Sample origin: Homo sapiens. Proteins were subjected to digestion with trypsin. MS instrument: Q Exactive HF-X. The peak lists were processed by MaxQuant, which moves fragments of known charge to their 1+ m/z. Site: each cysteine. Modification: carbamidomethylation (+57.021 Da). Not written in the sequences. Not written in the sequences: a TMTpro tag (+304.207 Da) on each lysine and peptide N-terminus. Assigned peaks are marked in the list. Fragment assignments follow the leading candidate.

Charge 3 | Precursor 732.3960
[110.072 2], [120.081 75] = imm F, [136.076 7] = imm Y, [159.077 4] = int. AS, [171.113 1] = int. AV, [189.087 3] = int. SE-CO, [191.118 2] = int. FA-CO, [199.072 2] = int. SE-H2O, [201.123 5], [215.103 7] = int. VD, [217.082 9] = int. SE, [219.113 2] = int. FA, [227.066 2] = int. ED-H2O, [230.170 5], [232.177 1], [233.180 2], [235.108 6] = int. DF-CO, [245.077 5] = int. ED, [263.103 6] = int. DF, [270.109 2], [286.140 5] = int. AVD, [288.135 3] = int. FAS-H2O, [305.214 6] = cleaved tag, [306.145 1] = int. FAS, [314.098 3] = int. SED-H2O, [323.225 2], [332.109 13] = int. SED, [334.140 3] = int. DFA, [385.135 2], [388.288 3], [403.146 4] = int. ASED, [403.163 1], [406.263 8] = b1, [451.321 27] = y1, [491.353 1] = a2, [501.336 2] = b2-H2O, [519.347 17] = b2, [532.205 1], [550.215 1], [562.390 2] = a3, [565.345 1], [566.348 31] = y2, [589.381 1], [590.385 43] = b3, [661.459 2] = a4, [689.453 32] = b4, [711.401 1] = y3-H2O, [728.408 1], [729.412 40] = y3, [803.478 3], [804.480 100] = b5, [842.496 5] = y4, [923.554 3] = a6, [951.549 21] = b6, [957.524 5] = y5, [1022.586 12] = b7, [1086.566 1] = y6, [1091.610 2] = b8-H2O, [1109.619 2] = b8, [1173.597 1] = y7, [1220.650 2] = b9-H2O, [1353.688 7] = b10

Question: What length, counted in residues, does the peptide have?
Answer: 14 residues long.

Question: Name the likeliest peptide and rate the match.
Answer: TIAVDFASEDIYDK
Reliability: 99%
Alternative assignments: none

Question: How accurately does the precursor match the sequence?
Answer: That is an error of +0.3 ppm, since the calculated m/z is 732.3958.

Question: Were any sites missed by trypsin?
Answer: No missed sites.

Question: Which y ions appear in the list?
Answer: y1, y2, y3, y4, y5, y6 and y7.